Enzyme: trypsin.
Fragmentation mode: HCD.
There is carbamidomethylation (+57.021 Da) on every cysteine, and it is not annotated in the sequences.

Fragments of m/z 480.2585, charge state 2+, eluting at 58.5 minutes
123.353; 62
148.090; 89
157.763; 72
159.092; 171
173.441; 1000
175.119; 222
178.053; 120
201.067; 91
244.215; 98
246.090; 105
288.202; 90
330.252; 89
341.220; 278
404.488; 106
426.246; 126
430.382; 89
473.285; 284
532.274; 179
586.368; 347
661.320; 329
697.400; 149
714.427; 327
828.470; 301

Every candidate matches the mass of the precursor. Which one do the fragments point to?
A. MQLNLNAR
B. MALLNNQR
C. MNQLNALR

MNQLNALR (C).

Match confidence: 99%
Fragment matches:
175.12	y1
246.09	b2
288.20	y2
473.29	y4
586.37	y5
697.40	y6-NH3
714.43	y6
828.47	y7